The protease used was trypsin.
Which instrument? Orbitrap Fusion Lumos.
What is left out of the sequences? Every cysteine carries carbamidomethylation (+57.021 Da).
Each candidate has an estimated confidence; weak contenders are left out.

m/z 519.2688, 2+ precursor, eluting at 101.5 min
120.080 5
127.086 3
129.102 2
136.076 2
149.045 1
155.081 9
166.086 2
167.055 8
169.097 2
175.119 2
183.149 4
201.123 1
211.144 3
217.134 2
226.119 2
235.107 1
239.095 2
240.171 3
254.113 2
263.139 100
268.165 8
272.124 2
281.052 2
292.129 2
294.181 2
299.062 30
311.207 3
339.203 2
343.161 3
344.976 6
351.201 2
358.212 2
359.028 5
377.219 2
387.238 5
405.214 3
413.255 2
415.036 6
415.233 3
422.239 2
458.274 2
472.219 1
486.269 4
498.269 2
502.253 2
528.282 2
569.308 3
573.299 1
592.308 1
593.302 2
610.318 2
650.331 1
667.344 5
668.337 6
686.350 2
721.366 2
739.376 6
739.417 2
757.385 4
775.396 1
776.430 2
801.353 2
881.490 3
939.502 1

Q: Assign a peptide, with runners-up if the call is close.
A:
1. GPLFSTTAPF (98%)

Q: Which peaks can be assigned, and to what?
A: immonium F = 120.08, a2 = 127.09, b2 = 155.08, y1 = 166.09, internal AP = 169.10, internal PL-CO = 183.15, internal PL = 211.14, internal FS = 235.11, a3 = 240.17, y2 = 263.14, b3 = 268.17, internal PLF = 358.21, a4 = 387.24, b4 = 415.23, b7-H2O = 686.35, b8-H2O = 757.39, b8 = 775.40

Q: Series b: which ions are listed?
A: b2, b3, b4 and b8.